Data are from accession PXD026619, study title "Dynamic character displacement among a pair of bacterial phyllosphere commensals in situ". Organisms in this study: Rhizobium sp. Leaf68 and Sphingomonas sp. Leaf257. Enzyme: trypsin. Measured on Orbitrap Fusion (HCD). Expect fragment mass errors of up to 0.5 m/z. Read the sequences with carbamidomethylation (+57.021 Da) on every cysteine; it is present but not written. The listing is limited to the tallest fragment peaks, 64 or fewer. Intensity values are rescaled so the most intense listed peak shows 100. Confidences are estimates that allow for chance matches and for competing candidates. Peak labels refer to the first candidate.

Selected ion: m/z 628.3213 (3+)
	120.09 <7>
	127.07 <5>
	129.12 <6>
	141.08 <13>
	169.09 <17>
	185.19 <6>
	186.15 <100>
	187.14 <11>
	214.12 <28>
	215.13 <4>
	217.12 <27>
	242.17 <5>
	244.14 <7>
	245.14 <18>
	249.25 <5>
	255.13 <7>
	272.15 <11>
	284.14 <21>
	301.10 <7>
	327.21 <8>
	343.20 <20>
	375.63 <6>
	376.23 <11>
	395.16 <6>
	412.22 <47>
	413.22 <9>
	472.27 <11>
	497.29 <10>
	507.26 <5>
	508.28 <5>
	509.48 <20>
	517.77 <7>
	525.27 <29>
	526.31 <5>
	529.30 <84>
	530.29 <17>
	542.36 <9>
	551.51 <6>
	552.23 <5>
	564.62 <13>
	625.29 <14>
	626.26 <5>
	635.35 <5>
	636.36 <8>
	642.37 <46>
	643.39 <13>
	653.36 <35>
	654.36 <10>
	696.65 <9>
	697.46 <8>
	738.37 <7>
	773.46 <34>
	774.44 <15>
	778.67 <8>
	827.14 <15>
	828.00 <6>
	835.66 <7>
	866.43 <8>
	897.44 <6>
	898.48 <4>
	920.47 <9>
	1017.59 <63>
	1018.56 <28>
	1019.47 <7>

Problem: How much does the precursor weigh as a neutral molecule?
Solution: 1881.942 Da, from (m/z − 1.00728) × 3.

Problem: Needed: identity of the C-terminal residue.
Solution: Arginine, symbol R.

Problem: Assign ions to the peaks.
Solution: 272.15 -> y2, 343.20 -> y3, 472.27 -> y4, 529.30 -> y5, 642.37 -> y6, 773.46 -> y7, 920.47 -> y8, 1017.59 -> y9, 509.48 -> y9²⁺, 835.66 -> y15²⁺, 214.12 -> b2, 497.29 -> b5, 625.29 -> b6, 738.37 -> b7, 866.43 -> b8, 255.13 -> y2-NH3, 186.15 -> a2, 120.09 -> F immonium, 530.29 -> y5 isotope, 626.26 -> b6 isotope, 643.39 -> y6 isotope, 774.44 -> y7 isotope, 1018.56 -> y9 isotope

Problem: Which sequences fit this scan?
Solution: NVPADQIQPFMLGEAPR - firm